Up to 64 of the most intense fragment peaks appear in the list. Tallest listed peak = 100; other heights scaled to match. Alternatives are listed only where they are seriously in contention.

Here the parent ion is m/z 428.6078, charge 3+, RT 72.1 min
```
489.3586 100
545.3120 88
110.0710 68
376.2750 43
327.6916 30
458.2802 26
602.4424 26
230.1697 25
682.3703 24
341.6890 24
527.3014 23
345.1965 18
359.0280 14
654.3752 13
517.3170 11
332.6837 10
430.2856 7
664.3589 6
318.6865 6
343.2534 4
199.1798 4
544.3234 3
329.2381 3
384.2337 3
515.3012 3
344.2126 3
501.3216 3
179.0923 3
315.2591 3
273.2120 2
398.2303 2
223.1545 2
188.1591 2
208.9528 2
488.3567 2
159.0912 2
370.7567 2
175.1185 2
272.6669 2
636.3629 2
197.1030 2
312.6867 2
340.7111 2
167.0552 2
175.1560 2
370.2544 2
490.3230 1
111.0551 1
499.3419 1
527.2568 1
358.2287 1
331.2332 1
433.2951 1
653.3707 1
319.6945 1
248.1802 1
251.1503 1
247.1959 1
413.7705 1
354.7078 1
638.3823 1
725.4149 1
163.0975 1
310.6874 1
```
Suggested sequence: [+229.1629]-DLSHILK[+229.1629] - secure, 99%
Monoisotopic mass: 1282.8015 Da; Mass error: +0.1 ppm; Intensity explained: 80%; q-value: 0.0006; Taxon: Felis catus; Precursor neutral mass: 1282.802 Da; Stretches of unproven order: none
Marked peaks: 110.0710 immonium H, 223.1545 internal HI-CO, 230.1697 whole tag, 251.1503 internal HI, 332.6837 b4-H2O^2+, 341.6890 b4^2+, 345.1965 b1, 370.2544 y4^2+, 376.2750 y1, 398.2303 b5^2+, 413.7705 y5^2+, 430.2856 a2, 458.2802 b2, 489.3586 y2, 517.3170 a3, 527.3014 b3-H2O, 545.3120 b3, 602.4424 y3, 654.3752 a4, 664.3589 b4-H2O, 682.3703 b4

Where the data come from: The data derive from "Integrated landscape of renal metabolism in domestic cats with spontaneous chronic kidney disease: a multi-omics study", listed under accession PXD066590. Sampled organism(s): Felis catus. Experimental condition: material: kidney cortex. The proteins underwent trypsin digestion. Instrument for these spectra: Orbitrap Fusion Lumos.